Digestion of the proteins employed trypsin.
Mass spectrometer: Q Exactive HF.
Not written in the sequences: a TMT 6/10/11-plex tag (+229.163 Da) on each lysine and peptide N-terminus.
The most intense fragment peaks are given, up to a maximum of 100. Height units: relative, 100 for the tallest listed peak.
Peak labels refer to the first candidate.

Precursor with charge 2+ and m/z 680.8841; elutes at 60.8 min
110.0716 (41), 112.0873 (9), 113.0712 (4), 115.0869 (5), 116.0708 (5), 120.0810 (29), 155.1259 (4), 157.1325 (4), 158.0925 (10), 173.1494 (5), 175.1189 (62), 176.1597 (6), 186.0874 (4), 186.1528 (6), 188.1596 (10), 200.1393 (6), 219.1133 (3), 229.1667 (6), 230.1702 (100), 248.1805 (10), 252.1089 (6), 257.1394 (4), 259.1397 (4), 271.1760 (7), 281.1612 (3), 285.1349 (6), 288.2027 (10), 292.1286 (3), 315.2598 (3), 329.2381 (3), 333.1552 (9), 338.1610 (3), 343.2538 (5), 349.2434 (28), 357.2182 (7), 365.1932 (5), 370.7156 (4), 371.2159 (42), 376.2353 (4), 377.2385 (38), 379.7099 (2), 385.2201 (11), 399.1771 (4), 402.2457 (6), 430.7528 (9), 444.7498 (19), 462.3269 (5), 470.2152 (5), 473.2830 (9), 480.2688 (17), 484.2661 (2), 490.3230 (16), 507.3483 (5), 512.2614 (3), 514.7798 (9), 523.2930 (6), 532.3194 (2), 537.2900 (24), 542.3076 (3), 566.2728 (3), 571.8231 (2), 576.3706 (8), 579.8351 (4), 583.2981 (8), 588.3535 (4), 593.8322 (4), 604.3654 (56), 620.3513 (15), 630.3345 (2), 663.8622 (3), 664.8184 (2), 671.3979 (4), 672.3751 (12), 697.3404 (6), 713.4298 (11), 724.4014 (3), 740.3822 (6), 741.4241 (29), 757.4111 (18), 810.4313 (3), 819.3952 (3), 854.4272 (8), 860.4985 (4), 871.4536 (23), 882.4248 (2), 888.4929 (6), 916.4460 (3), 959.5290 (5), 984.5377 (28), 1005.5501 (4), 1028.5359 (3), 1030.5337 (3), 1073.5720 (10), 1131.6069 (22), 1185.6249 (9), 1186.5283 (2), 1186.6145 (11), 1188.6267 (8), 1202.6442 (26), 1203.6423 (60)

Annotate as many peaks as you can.
175.1189 is y(1) +R; 288.2027 is y(2) +I; 402.2457 is y(3) +N; 473.2830 is y(4) +A; 620.3513 is y(5) +F; 757.4111 is y(6) +H; 871.4536 is y(7) +N; 984.5377 is y(8) +L; 377.2385 is b(1) +F; 490.3230 is b(2) +L; 604.3654 is b(3) +N; 741.4241 is b(4) +H; 371.2159 is b(4)²⁺; 888.4929 is b(5) +F; 444.7498 is b(5)²⁺; 959.5290 is b(6) +A; 480.2688 is b(6)²⁺; 1073.5720 is b(7) +N; 537.2900 is b(7)²⁺; 593.8322 is b(8)²⁺ +I; 158.0925 is y(1)-NH3; 271.1760 is y(2)-NH3; 385.2201 is y(3)-NH3; 740.3822 is y(6)-NH3; 854.4272 is y(7)-NH3; 724.4014 is b(4)-NH3; 349.2434 is a(1); 462.3269 is a(2); 576.3706 is a(3); 713.4298 is a(4); 860.4985 is a(5); 672.3751 is precursor-NH3²⁺; 186.0874 is internal AN; 219.1133 is internal FA; 252.1089 is internal NH; 257.1394 is internal HF-CO; 285.1349 is internal HF; 333.1552 is internal FAN; 365.1932 is internal LNH; 399.1771 is internal NHF; 470.2152 is internal NHFA; 512.2614 is internal LNHF; 110.0716 is imm H; 112.0873 is imm R-NH3; 120.0810 is imm F; 230.1702 is cleaved tag

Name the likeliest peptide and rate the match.
FLNHFANIR
Match confidence: 0.99
Alternative assignments: none close